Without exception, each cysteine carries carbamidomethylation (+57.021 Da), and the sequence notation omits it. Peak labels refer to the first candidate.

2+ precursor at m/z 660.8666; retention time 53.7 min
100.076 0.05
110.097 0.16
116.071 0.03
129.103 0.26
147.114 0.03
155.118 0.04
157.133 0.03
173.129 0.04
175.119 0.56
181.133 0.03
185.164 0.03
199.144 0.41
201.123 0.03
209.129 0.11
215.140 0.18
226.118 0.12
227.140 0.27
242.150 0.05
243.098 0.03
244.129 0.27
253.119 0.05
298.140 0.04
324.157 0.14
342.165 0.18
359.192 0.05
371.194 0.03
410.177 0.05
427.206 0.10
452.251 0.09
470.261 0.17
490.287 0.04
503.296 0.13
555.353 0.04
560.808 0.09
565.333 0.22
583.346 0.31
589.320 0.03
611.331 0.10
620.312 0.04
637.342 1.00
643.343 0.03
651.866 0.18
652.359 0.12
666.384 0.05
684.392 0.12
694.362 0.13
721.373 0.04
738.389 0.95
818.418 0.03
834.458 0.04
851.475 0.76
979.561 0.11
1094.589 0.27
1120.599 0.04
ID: no peptide assigned
Precursor neutral mass: 1319.719 Da

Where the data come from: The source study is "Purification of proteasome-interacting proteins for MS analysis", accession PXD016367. Species sampled: Homo sapiens. Conditions of this sample: strain: HCT116; material: cells; genotype: PSMD6-EGFP-3xFLAG knock-in (homozygous); treatment: formaldehyde cross-linking 0.2%; extract: anti-FLAG pull-down, FLAG peptide elution. The protease used was trypsin. Instrument: Q Exactive, HCD.